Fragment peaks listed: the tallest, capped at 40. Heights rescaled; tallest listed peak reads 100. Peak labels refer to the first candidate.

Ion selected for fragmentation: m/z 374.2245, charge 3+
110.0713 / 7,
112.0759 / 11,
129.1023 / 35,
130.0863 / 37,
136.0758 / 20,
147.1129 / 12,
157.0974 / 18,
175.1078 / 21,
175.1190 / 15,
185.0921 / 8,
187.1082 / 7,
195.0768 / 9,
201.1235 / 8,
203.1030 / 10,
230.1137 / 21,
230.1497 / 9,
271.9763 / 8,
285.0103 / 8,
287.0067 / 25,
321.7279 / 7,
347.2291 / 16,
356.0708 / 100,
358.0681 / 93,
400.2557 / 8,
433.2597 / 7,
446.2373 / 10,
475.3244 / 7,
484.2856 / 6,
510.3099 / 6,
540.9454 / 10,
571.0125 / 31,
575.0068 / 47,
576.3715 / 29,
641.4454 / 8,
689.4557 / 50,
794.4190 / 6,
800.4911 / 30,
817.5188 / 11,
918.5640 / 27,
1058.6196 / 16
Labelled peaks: y1 +K 147.1129, y3 +TV 347.2291, y4 +K 475.3244, y5 +T 576.3715, y6 +I 689.4557, y7 +Q 817.5188, y8 +T 918.5640, y9²⁺ +T 510.3099, b2 +TT 203.1030, y1-H2O 129.1023, y1-NH3 130.0863, y7-NH3 800.4911, y7-H2O²⁺ 400.2557, b2-H2O 185.0921, a2 175.1078
Best match: TTTQITKTVK (0.99)
PTMs: none
Molecular formula: C48H89N13O17
Monoisotopic mass: 1119.6499 Da
Matched intensity: 38%
Bond coverage: 8 of 9
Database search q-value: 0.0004
Observed mass: 1119.652 Da
Order not fixed by the main ion series: T8-V9

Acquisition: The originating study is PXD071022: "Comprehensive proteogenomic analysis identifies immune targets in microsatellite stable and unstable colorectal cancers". The origin of the sample is Homo sapiens. Conditions of this sample: material: primary tumor tissue (colon); clinical group: colorectal adenocarcinoma; extract: HLA class I peptides (W6/32 immunoprecipitation). The peptides under study were measured in the absence of a protease digestion step. Mass spectrometer used: Orbitrap Ascend.